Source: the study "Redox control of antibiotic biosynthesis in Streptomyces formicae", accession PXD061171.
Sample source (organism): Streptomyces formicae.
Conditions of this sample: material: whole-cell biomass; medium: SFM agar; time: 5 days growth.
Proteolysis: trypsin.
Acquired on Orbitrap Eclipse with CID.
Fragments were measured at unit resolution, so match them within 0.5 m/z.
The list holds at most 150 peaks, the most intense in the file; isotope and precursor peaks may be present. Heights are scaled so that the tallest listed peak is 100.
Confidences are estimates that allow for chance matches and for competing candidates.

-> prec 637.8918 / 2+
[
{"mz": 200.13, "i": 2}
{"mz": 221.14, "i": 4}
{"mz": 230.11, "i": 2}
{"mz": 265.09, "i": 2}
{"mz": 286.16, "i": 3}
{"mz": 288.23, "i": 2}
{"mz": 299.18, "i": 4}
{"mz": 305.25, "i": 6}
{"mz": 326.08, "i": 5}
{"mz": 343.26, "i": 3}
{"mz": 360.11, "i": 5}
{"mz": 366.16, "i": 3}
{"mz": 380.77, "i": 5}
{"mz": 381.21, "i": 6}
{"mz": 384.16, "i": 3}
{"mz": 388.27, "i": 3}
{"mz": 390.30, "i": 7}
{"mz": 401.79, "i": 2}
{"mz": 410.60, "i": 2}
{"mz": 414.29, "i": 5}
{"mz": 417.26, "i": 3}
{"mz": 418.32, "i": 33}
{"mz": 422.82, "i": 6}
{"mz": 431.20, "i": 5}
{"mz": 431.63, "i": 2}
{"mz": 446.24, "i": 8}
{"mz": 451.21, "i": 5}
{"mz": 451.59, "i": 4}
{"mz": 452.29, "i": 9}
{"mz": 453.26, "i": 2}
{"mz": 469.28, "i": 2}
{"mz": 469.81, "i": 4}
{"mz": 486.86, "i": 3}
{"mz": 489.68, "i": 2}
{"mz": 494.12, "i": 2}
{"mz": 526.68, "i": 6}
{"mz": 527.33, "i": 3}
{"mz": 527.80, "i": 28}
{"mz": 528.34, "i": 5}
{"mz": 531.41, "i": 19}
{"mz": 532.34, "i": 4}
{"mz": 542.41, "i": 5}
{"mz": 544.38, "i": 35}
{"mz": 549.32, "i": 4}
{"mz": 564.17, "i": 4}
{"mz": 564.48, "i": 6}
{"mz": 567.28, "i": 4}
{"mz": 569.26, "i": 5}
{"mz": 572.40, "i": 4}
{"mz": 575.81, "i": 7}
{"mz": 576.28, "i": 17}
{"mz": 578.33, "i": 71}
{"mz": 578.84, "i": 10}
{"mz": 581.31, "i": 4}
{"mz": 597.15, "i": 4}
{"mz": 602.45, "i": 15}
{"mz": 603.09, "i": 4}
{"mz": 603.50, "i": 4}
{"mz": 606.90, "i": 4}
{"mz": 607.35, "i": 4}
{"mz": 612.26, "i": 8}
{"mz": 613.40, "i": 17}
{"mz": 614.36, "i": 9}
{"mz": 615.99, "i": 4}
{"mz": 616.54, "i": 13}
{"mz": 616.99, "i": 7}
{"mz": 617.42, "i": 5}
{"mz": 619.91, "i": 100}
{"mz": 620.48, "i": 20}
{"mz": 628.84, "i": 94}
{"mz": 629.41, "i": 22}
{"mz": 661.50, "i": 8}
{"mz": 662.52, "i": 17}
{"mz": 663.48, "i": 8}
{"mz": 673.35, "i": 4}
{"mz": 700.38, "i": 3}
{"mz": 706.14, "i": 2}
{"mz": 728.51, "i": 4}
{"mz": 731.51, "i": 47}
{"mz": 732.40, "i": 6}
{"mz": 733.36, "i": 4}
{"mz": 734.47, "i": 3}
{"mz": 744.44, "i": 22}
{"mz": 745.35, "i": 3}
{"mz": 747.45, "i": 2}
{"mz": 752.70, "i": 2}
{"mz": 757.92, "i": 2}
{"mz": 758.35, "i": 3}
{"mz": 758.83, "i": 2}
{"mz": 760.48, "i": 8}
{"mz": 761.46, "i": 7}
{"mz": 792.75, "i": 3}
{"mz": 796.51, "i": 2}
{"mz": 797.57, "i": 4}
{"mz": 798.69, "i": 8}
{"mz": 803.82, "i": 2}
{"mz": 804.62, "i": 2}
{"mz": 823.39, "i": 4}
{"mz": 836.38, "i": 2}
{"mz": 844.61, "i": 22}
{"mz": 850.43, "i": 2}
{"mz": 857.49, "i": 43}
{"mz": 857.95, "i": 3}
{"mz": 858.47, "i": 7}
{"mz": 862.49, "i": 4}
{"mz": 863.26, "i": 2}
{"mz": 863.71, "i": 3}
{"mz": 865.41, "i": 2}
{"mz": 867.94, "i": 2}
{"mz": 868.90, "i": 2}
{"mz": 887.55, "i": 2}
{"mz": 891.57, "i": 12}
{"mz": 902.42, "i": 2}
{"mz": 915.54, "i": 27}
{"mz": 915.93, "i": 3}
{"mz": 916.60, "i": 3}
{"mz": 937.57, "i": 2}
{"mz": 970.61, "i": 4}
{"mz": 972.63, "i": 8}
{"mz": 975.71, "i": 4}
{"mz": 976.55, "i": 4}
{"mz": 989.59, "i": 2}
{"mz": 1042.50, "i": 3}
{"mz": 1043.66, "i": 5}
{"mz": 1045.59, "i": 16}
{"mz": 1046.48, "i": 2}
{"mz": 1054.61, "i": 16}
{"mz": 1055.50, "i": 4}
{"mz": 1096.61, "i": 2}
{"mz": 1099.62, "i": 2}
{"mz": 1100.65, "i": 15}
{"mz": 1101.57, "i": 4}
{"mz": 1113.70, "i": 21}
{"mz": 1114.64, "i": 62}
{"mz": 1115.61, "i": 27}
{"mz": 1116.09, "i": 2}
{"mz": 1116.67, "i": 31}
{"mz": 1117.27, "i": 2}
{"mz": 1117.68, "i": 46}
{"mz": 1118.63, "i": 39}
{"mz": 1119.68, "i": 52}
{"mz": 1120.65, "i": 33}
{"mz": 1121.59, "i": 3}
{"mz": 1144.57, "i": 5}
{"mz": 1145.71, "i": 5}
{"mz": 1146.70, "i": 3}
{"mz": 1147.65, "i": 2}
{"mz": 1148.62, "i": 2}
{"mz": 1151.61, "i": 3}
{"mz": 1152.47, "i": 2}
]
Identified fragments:
m/z 431.20: y4
m/z 544.38: y5
m/z 673.35: y6
m/z 744.44: y7
m/z 857.49: y8
m/z 418.32: b1
m/z 531.41: b2
m/z 602.45: b3
m/z 731.51: b4
m/z 844.61: b5
m/z 915.54: b6
m/z 972.63: b7
m/z 1100.65: b8
m/z 286.16: y2-17
m/z 414.29: y4-17
m/z 527.33: y5-17
m/z 390.30: a1
m/z 628.84: precursor-18^2
m/z 532.34: b2 iso1
m/z 732.40: b4 iso1
m/z 745.35: y7 iso1
m/z 1101.57: b8 iso1
Sequences that fit:
1. [+304.2071]-LLAELAGQR	99%
Modified residues: a TMTpro tag on the N-terminus
Chemical formula: C50[13C]7H100N14[15N]2O16
Error: +0.9 ppm
Share of listed intensity explained: 28%
Bond coverage: 8 of 8
Protein: Pseudouridine-5' phosphatase (KY5_1459c, A0A291Q4Q5)
Position in protein: 109-117